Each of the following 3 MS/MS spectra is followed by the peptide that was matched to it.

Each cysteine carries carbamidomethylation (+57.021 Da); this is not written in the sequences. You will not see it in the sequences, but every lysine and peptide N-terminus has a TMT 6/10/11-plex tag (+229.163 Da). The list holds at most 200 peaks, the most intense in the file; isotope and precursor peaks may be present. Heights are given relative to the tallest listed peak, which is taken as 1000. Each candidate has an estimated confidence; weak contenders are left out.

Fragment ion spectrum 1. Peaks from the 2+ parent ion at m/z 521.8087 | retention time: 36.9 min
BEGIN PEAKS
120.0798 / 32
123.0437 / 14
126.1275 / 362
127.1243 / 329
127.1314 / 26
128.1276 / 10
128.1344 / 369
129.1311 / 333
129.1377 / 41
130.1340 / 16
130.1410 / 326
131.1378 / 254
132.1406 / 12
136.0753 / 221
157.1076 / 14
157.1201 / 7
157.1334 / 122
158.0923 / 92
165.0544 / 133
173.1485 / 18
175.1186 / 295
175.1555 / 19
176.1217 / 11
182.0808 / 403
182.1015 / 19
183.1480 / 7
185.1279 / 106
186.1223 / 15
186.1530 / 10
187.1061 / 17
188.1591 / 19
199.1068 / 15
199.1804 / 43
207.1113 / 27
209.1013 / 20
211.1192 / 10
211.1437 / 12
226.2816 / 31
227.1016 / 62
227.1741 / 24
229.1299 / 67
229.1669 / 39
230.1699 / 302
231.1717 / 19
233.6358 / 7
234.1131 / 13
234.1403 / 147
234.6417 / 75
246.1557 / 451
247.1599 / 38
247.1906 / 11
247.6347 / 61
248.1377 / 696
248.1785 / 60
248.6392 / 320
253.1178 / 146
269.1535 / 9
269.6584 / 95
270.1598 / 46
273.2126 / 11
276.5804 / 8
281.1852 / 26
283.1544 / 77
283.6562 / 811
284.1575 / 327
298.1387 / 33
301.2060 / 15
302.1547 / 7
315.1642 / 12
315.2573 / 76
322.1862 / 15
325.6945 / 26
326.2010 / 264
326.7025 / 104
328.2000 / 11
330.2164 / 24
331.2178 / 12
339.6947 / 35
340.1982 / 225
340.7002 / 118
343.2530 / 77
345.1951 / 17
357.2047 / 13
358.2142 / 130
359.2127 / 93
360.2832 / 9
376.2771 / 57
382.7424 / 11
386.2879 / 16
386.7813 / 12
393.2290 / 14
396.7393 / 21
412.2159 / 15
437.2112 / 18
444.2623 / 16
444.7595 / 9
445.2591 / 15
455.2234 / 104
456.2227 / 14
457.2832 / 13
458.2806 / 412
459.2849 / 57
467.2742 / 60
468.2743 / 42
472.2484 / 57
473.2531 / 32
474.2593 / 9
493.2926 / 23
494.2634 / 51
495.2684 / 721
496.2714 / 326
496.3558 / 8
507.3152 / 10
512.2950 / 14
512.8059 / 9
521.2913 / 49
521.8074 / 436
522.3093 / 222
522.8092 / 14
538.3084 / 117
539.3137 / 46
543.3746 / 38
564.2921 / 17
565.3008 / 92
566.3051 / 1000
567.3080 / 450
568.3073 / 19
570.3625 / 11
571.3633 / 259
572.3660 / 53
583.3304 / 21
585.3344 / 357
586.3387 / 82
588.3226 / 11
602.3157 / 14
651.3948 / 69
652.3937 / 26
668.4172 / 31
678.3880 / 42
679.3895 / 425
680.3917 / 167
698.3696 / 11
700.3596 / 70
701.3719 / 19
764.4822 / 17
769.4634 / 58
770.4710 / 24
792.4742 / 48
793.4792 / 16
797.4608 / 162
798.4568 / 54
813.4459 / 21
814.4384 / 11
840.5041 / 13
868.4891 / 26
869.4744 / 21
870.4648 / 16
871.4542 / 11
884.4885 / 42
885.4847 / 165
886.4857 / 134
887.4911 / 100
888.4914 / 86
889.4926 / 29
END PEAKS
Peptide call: IDLPEAR 99%
Chemical formula: C43[13C]4H80N11[15N]O14 | Error: +0.7 ppm | Protein match: Paired box protein Pax-6 (PAX6, P26367) | Organism: Homo sapiens
Interpreted peaks: 126.1275 [reporter], 127.1243 [reporter], 127.1314 [reporter], 128.1276 [reporter], 128.1344 [reporter], 129.1311 [reporter], 129.1377 [reporter], 130.1340 [reporter], 130.1410 [reporter], 131.1378 [reporter], 132.1406 [reporter M+1], 157.1076 [y1-H2O], 158.0923 [y1-NH3], 175.1186 [y1], 176.1217 [y1 M+1], 229.1299 [y2-NH3], 230.1699 [tag ion], 231.1717 [tag ion M+1], 246.1557 [y2], 247.1599 [y2 M+1], 298.1387 [internal-PEA], 315.2573 [a1], 343.2530 [b1], 455.2234 [y4-NH3], 456.2227 [y4-NH3 M+1], 458.2806 [b2], 459.2849 [b2 M+1], 472.2484 [y4], 473.2531 [y4 M+1], 474.2593 [y4 M+2], 512.8059 [prec-H2O^2], 521.8074 [prec^2], 522.3093 [prec^2 M+1], 522.8092 [prec^2 M+2], 543.3746 [a3], 571.3633 [b3], 572.3660 [b3 M+1], 585.3344 [y5], 586.3387 [y5 M+1], 668.4172 [b4], 700.3596 [y6], 769.4634 [a5], 770.4710 [a5 M+1], 797.4608 [b5], 798.4568 [b5 M+1], 840.5041 [a6], 868.4891 [b6]

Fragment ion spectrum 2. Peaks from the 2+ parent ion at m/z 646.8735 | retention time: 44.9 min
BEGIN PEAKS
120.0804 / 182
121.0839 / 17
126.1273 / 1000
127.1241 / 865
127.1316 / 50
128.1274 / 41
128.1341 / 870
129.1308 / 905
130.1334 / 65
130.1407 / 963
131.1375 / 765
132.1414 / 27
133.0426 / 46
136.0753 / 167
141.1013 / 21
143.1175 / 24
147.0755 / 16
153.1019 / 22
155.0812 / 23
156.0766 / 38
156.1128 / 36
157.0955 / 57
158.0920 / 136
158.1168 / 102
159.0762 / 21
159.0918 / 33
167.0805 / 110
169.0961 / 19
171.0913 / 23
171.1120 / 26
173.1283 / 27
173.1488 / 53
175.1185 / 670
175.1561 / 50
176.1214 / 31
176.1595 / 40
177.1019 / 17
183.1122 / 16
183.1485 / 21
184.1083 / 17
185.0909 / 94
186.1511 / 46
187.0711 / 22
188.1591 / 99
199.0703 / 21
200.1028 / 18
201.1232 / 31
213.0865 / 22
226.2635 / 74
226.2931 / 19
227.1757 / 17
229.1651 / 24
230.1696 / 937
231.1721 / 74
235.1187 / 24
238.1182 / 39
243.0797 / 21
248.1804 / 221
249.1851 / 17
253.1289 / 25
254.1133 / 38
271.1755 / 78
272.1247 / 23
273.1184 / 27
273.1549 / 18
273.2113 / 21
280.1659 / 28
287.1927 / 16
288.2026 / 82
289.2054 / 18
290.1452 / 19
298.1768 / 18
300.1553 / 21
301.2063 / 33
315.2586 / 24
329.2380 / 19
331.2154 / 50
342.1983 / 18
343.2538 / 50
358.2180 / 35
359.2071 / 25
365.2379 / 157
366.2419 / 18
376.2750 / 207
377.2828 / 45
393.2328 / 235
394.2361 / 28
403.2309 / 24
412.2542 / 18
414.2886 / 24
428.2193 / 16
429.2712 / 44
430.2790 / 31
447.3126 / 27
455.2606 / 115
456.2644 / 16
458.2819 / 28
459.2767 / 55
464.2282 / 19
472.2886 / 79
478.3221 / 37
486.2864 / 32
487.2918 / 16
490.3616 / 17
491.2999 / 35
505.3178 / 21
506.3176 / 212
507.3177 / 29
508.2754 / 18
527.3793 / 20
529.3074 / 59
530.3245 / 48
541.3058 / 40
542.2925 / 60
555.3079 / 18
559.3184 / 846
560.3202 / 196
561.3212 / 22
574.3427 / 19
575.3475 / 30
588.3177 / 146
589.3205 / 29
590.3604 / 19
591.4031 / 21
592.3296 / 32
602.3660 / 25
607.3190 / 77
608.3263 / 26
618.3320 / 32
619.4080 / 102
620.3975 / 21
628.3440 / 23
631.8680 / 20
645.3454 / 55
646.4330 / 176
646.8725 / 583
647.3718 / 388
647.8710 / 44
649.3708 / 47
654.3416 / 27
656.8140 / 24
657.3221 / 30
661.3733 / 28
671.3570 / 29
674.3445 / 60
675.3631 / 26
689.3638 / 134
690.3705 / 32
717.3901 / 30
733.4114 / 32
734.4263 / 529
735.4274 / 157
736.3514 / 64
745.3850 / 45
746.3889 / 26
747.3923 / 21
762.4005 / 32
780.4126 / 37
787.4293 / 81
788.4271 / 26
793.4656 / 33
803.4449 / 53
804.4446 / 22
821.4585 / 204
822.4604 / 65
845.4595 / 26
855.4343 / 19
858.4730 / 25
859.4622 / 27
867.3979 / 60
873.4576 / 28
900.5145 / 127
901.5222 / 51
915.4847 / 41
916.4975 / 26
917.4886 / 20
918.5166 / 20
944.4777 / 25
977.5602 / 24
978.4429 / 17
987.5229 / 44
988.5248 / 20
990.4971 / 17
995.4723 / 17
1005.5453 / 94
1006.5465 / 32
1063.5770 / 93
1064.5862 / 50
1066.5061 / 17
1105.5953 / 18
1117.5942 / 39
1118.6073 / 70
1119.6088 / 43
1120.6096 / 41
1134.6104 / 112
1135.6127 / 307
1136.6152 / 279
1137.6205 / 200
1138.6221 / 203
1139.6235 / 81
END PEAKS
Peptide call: YLLDSPSLR 99%
Chemical formula: C56[13C]4H98N13[15N]O17 | Error: -1.1 ppm | Protein match: GDP-fucose transporter 1 (SLC35C1, Q96A29) | Organism: Homo sapiens
Interpreted peaks: 126.1273 [reporter], 127.1241 [reporter], 127.1316 [reporter], 128.1274 [reporter], 128.1341 [reporter], 129.1308 [reporter], 130.1334 [reporter], 130.1407 [reporter], 131.1375 [reporter], 132.1414 [reporter M+1], 136.0753 [Y immonium], 157.0955 [internal-SP-CO], 158.0920 [y1-NH3], 167.0805 [internal-SP-H2O], 173.1283 [internal-SL-CO], 175.1185 [y1], 176.1214 [y1 M+1], 183.1122 [internal-SL-H2O], 185.0909 [internal-SP], 201.1232 [internal-SL], 227.1757 [internal-LL], 230.1696 [tag ion], 231.1721 [tag ion M+1], 254.1133 [internal-SPS-H2O], 271.1755 [y2-NH3], 272.1247 [internal-SPS], 280.1659 [y5^2], 288.2026 [y2], 289.2054 [y2 M+1], 298.1768 [internal-PSL], 365.2379 [a1], 366.2419 [a1 M+1], 393.2328 [b1], 394.2361 [b1 M+1], 455.2606 [y4-NH3], 456.2644 [y4-NH3 M+1], 472.2886 [y4], 478.3221 [a2], 506.3176 [b2], 507.3177 [b2 M+1], 541.3058 [y5-H2O], 542.2925 [y5-NH3], 559.3184 [y5], 560.3202 [y5 M+1], 561.3212 [y5 M+2], 591.4031 [a3], 646.8725 [prec^2], 647.3718 [prec^2 M+1], 647.8710 [prec^2 M+2], 657.3221 [y6-NH3], 674.3445 [y6], 734.4263 [b4], 735.4274 [b4 M+1], 787.4293 [y7], 788.4271 [y7 M+1], 793.4656 [a5], 803.4449 [b5-H2O], 804.4446 [b5-H2O M+1], 821.4585 [b5], 822.4604 [b5 M+1], 900.5145 [y8], 901.5222 [y8 M+1], 918.5166 [b6], 987.5229 [b7-H2O], 988.5248 [b7-H2O M+1], 1005.5453 [b7], 1006.5465 [b7 M+1]

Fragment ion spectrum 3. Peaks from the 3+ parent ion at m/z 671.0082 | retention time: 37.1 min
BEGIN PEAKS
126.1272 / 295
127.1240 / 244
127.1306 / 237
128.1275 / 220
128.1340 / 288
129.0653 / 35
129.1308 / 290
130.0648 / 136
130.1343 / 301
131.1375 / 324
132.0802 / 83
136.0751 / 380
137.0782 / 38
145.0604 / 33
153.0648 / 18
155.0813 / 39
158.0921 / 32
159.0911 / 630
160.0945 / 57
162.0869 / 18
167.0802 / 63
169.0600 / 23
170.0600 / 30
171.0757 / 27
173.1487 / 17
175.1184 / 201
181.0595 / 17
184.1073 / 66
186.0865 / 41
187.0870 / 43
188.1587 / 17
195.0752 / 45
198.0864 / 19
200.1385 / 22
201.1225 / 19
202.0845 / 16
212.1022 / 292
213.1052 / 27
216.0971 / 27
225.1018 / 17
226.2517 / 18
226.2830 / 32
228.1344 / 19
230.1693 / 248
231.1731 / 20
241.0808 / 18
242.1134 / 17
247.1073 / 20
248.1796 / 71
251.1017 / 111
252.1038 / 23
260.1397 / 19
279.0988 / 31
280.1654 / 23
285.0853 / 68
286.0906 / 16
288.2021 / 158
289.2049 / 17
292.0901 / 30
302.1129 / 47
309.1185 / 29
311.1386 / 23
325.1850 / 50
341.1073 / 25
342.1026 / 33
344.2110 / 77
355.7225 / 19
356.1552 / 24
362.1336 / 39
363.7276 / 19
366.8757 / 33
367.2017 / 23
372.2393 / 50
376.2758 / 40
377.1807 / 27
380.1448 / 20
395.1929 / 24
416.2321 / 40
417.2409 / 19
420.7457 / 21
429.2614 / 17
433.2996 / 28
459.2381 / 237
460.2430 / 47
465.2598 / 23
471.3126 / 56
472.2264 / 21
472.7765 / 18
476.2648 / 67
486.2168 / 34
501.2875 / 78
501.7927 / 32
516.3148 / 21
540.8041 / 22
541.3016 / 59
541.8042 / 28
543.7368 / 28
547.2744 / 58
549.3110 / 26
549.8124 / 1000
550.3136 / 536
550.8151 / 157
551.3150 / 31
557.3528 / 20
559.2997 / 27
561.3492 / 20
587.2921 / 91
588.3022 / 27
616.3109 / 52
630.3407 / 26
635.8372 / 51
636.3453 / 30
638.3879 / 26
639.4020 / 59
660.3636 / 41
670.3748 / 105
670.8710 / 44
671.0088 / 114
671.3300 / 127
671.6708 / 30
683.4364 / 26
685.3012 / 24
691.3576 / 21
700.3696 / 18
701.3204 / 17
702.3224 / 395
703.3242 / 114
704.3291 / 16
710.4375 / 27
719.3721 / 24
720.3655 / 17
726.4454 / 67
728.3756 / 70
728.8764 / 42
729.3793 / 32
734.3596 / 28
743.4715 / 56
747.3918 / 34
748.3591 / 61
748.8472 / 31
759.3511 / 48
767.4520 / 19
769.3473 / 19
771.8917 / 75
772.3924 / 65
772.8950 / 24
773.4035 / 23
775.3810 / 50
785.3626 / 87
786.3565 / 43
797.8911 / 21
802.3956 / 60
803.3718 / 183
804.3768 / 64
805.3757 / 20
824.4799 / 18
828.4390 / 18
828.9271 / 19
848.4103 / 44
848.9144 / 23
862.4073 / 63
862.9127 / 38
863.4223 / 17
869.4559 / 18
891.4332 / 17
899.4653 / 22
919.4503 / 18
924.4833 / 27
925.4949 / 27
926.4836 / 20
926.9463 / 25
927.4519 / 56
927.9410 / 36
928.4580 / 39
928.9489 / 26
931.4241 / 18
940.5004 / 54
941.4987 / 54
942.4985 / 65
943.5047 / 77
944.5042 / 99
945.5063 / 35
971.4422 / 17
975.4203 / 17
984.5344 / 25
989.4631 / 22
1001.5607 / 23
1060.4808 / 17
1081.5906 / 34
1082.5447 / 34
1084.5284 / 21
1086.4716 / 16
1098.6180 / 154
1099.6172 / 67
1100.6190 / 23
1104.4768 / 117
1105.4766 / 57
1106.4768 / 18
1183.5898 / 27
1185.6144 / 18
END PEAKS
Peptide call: GEMLSYGDRQEVEIR 90%
Chemical formula: C82[13C]4H140N23[15N]O29S | Error: -0.8 ppm | Protein match: Queuosine 5'-phosphate N-glycosylase/hydrolase (QNG1, Q5T6V5) | Organism: Homo sapiens
Interpreted peaks: 126.1272 [reporter], 127.1240 [reporter], 127.1306 [reporter], 128.1275 [reporter], 128.1340 [reporter], 129.1308 [reporter], 130.1343 [reporter], 131.1375 [reporter], 136.0751 [Y immonium], 137.0782 [Y immonium M+1], 158.0921 [y1-NH3], 175.1184 [y1], 230.1693 [tag ion], 231.1731 [tag ion M+1], 288.2021 [y2], 289.2049 [y2 M+1], 416.2321 [b2], 417.2409 [y3], 465.2598 [y7^2], 516.3148 [y4], 547.2744 [b3], 660.3636 [b4], 671.0088 [prec^3], 747.3918 [b5], 748.3591 [b11^2], 797.8911 [b12^2], 862.4073 [b13^2], 862.9127 [b13^2 M+1], 1084.5284 [y9-NH3]

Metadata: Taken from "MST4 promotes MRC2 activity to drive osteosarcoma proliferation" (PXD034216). The sample originates from Homo sapiens. Cell pellets lysed in SDT buffer, FASP trypsin digestion, TMT 6-plex labelling, high-pH reverse-phase fractionation, nanoLC C18 separation, Orbitrap data-dependent top10 HCD acquisition in positive mode. Digestion was done with trypsin. Spectra were recorded on Orbitrap Fusion using HCD fragmentation.